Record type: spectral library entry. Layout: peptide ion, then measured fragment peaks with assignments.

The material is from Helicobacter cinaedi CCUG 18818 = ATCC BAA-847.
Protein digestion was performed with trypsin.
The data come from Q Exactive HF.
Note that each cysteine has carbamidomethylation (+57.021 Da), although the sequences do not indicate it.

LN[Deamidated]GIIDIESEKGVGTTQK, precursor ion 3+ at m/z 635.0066
110.072 [18%]
120.081 [20%]
129.102 [77%] "y1-H2O+"
130.086 [30%] "y1-NH3+"
136.076 [24%]
143.118 [18%]
145.097 [17%]
147.113 [42%] "y1+"
187.144 [20%]
199.180 [19%]
201.124 [49%] "a2+"
229.118 [63%] "b2+"
240.135 [29%]
258.145 [72%] "a3+"
286.140 [100%] "b3+"
342.202 [19%] "internal IID"
353.218 [55%]
371.229 [56%] "a4+"
399.225 [36%] "b4+"
431.242 [24%]
485.313 [19%]
514.251 [31%]
534.289 [59%] "y5+"
582.299 [19%] "y11++"
638.840 [35%] "y12++"
690.379 [77%] "y7+"
696.353 [52%] "y13++"
723.348 [19%]
752.896 [74%] "y14++"
818.475 [37%] "y8+"
870.412 [38%]
895.464 [36%] "y17++"
947.520 [19%] "y9+"
985.441 [71%]
1034.548 [70%] "y10+"
1098.532 [20%]
1145.587 [19%] "y11-H2O+"
1163.591 [64%] "y11+"
1276.678 [23%] "y12+"
1391.703 [44%] "y13+"
Match confidence: secure, 99%

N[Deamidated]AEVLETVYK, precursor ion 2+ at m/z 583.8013
102.055 [16%] "imm. E"
110.072 [11%]
120.081 [15%]
129.102 [27%] "y1-H2O+"
130.087 [12%] "y1-NH3+"
136.076 [23%] "imm. Y"
141.066 [9%]
142.050 [9%]
147.113 [21%] "y1+"
159.076 [100%] "a2+"
183.113 [13%] "internal TV-H2O"
185.165 [19%] "internal VL-CO"
187.071 [60%] "b2+"
199.180 [10%]
201.123 [20%] "internal TV"
213.087 [8%]
213.159 [9%] "internal VL"
229.118 [9%] "internal EV"
243.134 [13%] "internal LE"
284.171 [10%]
288.118 [8%] "a3+"
292.165 [9%] "y2-H2O+"
310.176 [54%] "y2+"
312.155 [10%]
316.114 [59%] "b3+"
326.171 [14%] "internal LET-H2O"
335.150 [8%]
344.183 [15%] "internal LET"
409.245 [15%] "y3+"
415.182 [8%] "b4+"
425.241 [16%]
443.250 [12%] "internal VLET"
510.292 [33%] "y4+"
621.324 [10%] "y5-H2O+"
639.334 [34%] "y5+"
645.374 [8%]
752.418 [72%] "y6+"
851.488 [31%] "y7+"
953.470 [7%]
980.531 [17%] "y8+"
Match confidence: secure, 98%

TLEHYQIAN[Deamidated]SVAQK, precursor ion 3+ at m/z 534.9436
101.071 [16%] "imm. Q"
110.072 [30%] "imm. H"
120.081 [14%]
129.102 [50%] "y1-H2O+"
130.086 [18%] "y1-NH3+"
136.076 [32%] "imm. Y"
147.113 [30%] "y1+"
157.134 [11%]
187.144 [100%] "a2+"
200.103 [13%] "internal AQ"
215.139 [20%] "b2+"
221.104 [10%]
240.135 [10%]
249.098 [18%] "internal EH-H2O"
257.161 [17%] "y2-H2O+"
258.145 [33%] "y2-NH3+"
267.109 [28%] "internal EH"
275.172 [18%] "y2+"
284.124 [15%]
331.170 [14%]
346.209 [45%] "y3+"
373.172 [15%] "internal AN[Deamidated]SV"
380.193 [9%] "internal LEH"
386.685 [11%] "b6++"
430.172 [17%] "internal EHY"
447.201 [11%]
481.242 [17%] "b4+"
532.310 [34%] "y5+"
533.306 [11%]
540.226 [10%]
558.227 [12%] "internal EHYQ"
644.304 [27%] "b5+"
647.336 [49%] "y6+"
661.338 [14%]
671.313 [11%]
718.374 [44%] "y7+"
754.348 [10%] "b6-H2O+"
772.363 [61%] "b6+"
831.457 [13%] "y8+"
885.443 [15%] "b7+"
Match confidence: secure, 99%

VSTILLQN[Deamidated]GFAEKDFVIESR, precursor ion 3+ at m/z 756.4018
120.081 [85%] "imm. F"
129.102 [30%]
136.076 [21%]
147.113 [20%]
187.108 [26%] "b2+"
187.144 [52%] "internal TI-CO"
199.180 [46%] "internal IL-CO"
215.139 [33%] "internal TI"
219.149 [64%] "internal FV-CO"
227.175 [39%] "internal IL"
247.144 [32%] "internal FV"
252.134 [40%]
262.151 [67%] "y2+"
270.145 [93%] "b3-H2O+"
284.161 [32%] "internal STI-H2O"
302.172 [21%] "internal STI"
316.166 [34%]
334.175 [25%]
383.229 [32%] "b4-H2O+"
391.196 [24%] "y3+"
415.255 [20%] "internal STIL"
504.273 [39%] "y4+"
603.346 [23%] "y5+"
699.356 [62%] "y12++"
750.414 [58%] "y6+"
811.896 [46%] "y14-H2O++"
812.388 [100%] "y14-NH3++"
820.902 [31%] "y14++"
865.441 [56%] "y7+"
877.443 [51%] "y15++"
882.405 [21%]
933.981 [40%] "y16++"
953.438 [71%]
993.538 [52%] "y8+"
1066.526 [42%]
1122.581 [42%] "y9+"
1193.610 [40%] "y10+"
1266.645 [35%]
1397.706 [21%] "y12+"
1512.733 [50%] "y13+"
Match confidence: secure, 99%

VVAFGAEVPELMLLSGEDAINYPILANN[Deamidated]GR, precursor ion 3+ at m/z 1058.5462
104.053 [6%] "imm. M"
171.149 [14%] "a2+"
183.150 [7%] "internal PI-CO"
199.144 [20%] "b2+"
211.144 [7%] "internal PI"
227.103 [8%] "internal PE"
232.140 [85%] "y2+"
270.181 [20%] "b3+"
340.187 [14%] "internal PEL"
347.168 [26%] "y3+"
389.131 [7%] "internal SGED"
428.240 [7%] "y8++"
446.235 [7%]
460.166 [6%]
461.212 [19%] "y4+"
471.229 [12%] "internal PELM"
504.246 [7%]
532.248 [31%] "y5+"
575.282 [22%]
584.310 [13%] "internal PELML"
629.332 [7%]
645.331 [27%] "y6+"
646.345 [15%]
674.352 [38%] "b7+"
697.394 [12%] "internal PELMLL"
758.420 [7%] "y7+"
773.419 [27%] "b8+"
855.468 [100%] "y8+"
1018.534 [32%] "y9+"
1085.517 [9%]
1112.597 [12%] "b11+"
1115.556 [8%] "y10-NH3+"
1132.576 [52%] "y10+"
1156.556 [9%]
1243.644 [10%] "b12+"
1245.659 [20%] "y11+"
1316.686 [9%] "y12+"
1431.737 [8%] "y13+"
1618.791 [8%]
1704.835 [7%] "y16+"
Match confidence: secure, 99%